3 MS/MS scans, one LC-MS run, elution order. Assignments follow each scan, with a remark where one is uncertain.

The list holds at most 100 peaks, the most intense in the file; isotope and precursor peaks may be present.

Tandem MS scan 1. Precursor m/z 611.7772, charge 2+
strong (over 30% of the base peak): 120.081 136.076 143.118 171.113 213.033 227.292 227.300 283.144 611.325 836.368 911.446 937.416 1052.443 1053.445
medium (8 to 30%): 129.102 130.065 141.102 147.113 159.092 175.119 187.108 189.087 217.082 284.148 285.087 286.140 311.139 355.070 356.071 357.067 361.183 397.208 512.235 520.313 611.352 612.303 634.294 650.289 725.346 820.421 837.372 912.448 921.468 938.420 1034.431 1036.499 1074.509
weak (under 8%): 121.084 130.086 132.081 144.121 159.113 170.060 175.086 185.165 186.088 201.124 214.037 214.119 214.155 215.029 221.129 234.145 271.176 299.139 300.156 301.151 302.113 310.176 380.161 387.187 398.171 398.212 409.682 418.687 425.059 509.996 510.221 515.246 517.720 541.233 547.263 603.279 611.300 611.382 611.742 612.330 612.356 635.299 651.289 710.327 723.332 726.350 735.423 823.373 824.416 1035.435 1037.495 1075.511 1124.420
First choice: AVDTW(+15.99)SWGER 55%; alternatively AVDTWSW(+15.99)GER 20%
Marked peaks (top candidate): 143.118 a2; 144.121 a2 isotope; 159.092 imm(W); 171.113 b2; 175.119 y1; 286.140 b3; 361.183 y3; 387.187 b4; 409.682 y6-H2O++; 418.687 y6++; 517.720 y8-H2O++; 547.263 y4; 634.294 y5; 635.299 y5 isotope; 836.368 y6; 837.372 y6 isotope; 937.416 y7; 938.420 y7 isotope; 1034.431 y8-H2O; 1035.435 y8-H2O isotope; 1052.443 y8; 1053.445 y8 isotope

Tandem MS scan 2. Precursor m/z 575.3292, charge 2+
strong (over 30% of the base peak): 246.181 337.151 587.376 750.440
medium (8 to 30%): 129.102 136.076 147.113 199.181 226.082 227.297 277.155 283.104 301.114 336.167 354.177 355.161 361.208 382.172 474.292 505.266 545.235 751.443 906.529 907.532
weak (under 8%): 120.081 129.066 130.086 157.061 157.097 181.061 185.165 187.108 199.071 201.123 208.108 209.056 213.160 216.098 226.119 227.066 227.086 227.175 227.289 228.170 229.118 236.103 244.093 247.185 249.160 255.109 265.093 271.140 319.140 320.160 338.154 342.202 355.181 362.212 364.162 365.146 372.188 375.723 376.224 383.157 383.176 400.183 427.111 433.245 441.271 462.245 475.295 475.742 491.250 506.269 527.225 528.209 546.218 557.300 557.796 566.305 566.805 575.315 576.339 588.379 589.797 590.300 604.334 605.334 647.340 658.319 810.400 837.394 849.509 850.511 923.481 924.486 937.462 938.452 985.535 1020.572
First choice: DLIVYKAEAK 65%; alternatively IIIFSSGGEVK 5%
Marked peaks (top candidate): 129.102 y1-H2O; 130.086 y1-NH3; 136.076 imm(Y); 147.113 y1; 201.123 a2; 229.118 b2; 342.202 b3; 441.271 b4; 576.339 a5; 604.334 b5; 605.334 b5 isotope; 985.535 b9-H2O

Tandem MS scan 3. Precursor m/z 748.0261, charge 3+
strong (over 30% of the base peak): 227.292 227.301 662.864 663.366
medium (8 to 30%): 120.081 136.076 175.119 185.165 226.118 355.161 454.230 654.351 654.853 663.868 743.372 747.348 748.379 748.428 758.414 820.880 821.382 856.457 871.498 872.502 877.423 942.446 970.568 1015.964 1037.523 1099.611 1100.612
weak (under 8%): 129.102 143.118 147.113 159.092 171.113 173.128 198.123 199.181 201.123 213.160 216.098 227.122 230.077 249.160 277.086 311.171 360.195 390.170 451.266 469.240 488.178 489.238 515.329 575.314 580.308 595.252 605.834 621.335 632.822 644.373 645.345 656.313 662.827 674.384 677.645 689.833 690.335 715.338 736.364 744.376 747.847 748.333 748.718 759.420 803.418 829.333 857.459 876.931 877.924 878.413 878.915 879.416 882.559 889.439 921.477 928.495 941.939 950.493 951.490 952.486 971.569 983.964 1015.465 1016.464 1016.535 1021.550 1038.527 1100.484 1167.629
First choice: VIM(+15.99)ELFDN(+0.98)DQVGKDEFLGR 85%; alternatively VIM(+15.99)ELFDNDQ(+0.98)VGKDEFLGR 5%
Marked peaks (top candidate): 120.081 imm(F); 175.119 y1; 185.165 a2; 213.160 b2; 311.171 y5++; 360.195 b3; 489.238 b4; 621.335 y5; 689.833 y12++; 736.364 y6; 820.880 y14++; 821.382 y14++ isotope; 877.423 y15++; 877.924 y15++ isotope; 921.477 y8; 941.939 y16++; 942.446 y16++ isotope; 1015.465 y17++; 1015.964 y17++ isotope; 1016.464 y17++ 2nd isotope

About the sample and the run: Sample from Homo sapiens. The digesting enzyme was trypsin. MS/MS on Orbitrap Exploris 480, fragmentation by HCD.